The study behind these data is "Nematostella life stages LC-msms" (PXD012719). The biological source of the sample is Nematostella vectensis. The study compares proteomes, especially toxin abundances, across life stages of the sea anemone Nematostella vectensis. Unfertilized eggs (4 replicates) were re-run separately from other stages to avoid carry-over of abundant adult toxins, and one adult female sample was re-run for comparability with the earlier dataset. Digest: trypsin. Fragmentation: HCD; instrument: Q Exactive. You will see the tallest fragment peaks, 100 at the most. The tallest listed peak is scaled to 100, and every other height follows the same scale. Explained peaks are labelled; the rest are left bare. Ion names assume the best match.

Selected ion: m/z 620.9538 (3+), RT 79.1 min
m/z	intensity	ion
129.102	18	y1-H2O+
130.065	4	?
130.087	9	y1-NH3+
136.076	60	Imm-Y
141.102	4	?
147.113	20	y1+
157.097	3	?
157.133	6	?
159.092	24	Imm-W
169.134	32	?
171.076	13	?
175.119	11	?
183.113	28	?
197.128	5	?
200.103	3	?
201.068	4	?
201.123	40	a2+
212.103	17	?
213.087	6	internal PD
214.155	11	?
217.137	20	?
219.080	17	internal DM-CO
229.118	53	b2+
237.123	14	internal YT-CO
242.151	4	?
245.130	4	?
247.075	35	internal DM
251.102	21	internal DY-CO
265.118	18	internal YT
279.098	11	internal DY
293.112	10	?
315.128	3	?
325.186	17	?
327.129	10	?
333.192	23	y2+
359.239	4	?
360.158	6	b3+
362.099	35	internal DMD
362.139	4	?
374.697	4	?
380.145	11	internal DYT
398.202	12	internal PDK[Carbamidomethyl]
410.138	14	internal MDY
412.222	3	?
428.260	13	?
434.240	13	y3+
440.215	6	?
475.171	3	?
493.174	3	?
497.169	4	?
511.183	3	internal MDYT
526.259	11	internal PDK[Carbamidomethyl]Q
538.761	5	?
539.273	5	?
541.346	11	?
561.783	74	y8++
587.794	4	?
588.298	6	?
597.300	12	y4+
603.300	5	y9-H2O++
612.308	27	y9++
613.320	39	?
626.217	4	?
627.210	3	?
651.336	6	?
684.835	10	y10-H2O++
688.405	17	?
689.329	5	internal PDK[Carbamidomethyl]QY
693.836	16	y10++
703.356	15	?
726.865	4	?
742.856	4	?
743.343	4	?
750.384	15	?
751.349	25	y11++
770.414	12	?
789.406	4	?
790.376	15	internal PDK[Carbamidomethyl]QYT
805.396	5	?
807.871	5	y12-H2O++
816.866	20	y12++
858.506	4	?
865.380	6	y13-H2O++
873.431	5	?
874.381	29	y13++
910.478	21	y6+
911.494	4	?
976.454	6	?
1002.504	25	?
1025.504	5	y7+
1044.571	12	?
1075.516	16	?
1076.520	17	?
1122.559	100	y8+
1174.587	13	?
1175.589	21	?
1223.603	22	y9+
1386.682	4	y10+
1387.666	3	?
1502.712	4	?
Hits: {"IDMDYTPDK[Carbamidomethyl]QYTWK": "leaning"}